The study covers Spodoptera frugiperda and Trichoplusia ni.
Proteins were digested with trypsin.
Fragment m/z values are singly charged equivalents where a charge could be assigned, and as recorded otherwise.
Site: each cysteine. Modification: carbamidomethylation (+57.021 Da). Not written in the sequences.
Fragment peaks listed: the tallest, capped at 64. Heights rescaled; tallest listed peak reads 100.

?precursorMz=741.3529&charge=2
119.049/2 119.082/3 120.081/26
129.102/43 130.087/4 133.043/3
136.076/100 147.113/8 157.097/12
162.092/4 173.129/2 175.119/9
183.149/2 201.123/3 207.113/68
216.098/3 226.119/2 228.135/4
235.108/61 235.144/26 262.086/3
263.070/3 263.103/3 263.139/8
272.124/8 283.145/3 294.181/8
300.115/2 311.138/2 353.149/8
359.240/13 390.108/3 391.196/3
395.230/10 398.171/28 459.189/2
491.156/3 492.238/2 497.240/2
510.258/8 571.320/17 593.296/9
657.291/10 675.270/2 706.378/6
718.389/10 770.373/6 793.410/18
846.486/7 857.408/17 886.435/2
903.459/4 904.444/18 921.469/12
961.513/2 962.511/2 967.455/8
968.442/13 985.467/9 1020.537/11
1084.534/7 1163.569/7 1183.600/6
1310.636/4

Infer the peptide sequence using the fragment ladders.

Precursor (2+) at m/z 741.3529: neutral mass 1480.691 Da.

The y series goes from the C-terminus, and its starting value is water plus a proton (19.018):
y1 147.113: +128.095 = K
y2 294.181: +147.068 = F
y3 395.230: +101.049 = T
y4 510.258: +115.028 = D
y5 657.291: +147.033 = M(+15.99)
y6 770.373: +113.082 = L/I
y7 857.408: +87.035 = S
y8 985.467: +128.059 = Q
y9 1084.534: +99.067 = V
From the last y ion to the intact peptide (MH+): 397.16 = an unread stretch

The b series goes from the N-terminus, and its starting value is a proton (1.007):
b2 235.108: +234.101 = a gap that may be A + Y, or F + S, or H + P (this step gives no order)
b3 398.171: +163.063 = Y
b4 497.240: +99.069 = V

Reading, N- to C-terminus: [234.101 Da]YVQSLM(+15.99)DTFK (unresolved stretches are given as masses). L is written for L/I.

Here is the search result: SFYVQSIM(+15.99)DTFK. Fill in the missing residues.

234.101 Da is SF, whose residues add up to 234.100.
Peptide mass: 1480.691 Da (calculated).

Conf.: high
Peaks accounted for:
120.081,imm F
129.102,y(1)-H2O+
130.087,y(1)-NH3+
136.076,imm Y
147.113,y(1)+
173.129,int(SI-CO)
201.123,int(SI)
207.113,a(2)+
216.098,int(QS)
228.135,int(VQ)
235.108,b(2)+
235.144,int(YV-CO)
263.070,int(M(+15.99)D)
263.139,int(YV)
283.145,int(FY-CO)
294.181,y(2)+
311.138,int(FY)
391.196,int(YVQ)
395.230,y(3)+
398.171,b(3)+
497.240,b(4)+
510.258,y(4)+
593.296,y(5)-CH4SO+
657.291,y(5)+
706.378,y(6)-CH4SO+
770.373,y(6)+
793.410,y(7)-CH4SO+
857.408,y(7)+
921.469,y(8)-CH4SO+
967.455,y(8)-H2O+
968.442,y(8)-NH3+
985.467,y(8)+
1020.537,y(9)-CH4SO+
1084.534,y(9)+
1183.600,y(10)-CH4SO+